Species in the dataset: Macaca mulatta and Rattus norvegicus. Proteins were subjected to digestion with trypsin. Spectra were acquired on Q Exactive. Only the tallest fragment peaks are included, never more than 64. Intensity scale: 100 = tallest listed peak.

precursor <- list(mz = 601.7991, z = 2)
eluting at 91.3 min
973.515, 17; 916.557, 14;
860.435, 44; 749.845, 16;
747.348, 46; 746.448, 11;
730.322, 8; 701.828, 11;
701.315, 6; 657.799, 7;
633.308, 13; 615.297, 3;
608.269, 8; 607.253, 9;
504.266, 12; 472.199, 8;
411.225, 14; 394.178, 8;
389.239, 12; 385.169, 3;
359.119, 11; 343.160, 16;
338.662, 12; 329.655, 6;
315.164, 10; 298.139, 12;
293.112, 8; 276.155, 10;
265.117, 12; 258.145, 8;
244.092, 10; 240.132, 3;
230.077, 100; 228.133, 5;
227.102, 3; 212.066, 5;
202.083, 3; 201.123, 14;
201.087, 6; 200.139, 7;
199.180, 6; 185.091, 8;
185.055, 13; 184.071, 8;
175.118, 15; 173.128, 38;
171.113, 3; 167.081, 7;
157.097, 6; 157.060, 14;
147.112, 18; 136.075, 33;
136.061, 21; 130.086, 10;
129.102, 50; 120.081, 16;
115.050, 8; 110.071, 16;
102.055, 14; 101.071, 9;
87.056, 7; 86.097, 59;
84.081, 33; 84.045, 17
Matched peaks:
- b2, 230.077
- imm(L/I), 86.097
- y1-H2O, 129.102
- y6, 747.348
- y7, 860.435
- imm(K-NH3), 84.081
- y1, 147.112
- y8, 973.515
- imm(E-H2O), 84.045
- b3, 343.160
- imm(E), 102.055
- y5, 633.308
- y4, 504.266
- y3, 389.239
- int. NED, 359.119
- int. NE, 244.092
- a3, 315.164
- y1-NH3, 130.086
- y2, 276.155
- y2-H2O, 258.145
- int. LNED, 472.199
- y6-NH3, 730.322
- int. LN-CO, 200.139
- a1, 87.056
- int. LN, 228.133
- b2-H2O, 212.066
- a2, 202.083
- y5-H2O, 615.297
Peptide: NN[+0.9840]LLNEDLEK
Match probability: 65%
Could also be: N[+0.9840]NLLNEDLEK (35%)
Source protein: Protein kinase C and casein kinase substrate in neurons protein 1 (PACSIN1, G7MRS0) | Protein positions: 103-112 | Taxon: Macaca mulatta